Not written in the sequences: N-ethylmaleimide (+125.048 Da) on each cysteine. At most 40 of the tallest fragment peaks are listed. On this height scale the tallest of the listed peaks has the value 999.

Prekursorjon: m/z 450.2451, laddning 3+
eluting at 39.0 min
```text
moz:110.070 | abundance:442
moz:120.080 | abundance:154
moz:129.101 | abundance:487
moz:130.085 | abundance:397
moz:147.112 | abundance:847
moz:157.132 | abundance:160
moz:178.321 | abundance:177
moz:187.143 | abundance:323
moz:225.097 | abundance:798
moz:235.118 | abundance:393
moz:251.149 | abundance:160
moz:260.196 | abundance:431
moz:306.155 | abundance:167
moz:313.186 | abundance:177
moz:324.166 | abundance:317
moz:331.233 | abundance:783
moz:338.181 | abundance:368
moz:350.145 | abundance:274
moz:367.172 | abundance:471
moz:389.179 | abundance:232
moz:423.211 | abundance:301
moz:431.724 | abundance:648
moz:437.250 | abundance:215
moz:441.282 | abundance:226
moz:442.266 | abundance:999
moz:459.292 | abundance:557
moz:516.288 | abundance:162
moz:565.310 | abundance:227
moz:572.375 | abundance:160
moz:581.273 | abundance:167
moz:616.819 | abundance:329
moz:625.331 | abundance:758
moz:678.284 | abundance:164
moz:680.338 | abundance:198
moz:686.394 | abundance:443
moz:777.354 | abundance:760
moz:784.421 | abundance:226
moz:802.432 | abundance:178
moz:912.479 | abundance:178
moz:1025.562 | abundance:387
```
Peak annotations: 147.112 (y1), 260.196 (y2), 331.233 (y3), 459.292 (y4), 572.375 (y5), 784.421 (y7), 912.479 (y8), 1025.562 (y9), 625.331 (y11++), 324.166 (b3), 437.250 (b4), 565.310 (b5), 680.338 (b6), 777.354 (b7), 389.179 (b7++), 129.101 (y1-H2O), 130.085 (y1-NH3), 441.282 (y4-H2O), 442.266 (y4-NH3), 616.819 (y11-NH3++), 306.155 (b3-H2O), 225.097 (int. SH), 251.149 (int. HL), 313.186 (int. IQA), 338.181 (int. SHL), 110.070 (immonium H)
Best match: VSHLQDN(-17.03)IQALK
Confidence in the match: 90%
Chemical formula: C59H97N17O19
Calculated monoisotopic mass: 1347.7147 Da
Precursor mass error: -0.9 ppm

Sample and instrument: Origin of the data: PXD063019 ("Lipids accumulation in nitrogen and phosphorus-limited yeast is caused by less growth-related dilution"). The study's record names Yarrowia lipolytica and Rhodotorula toruloides. The sample was digested using trypsin. Peptide fragmentation: HCD.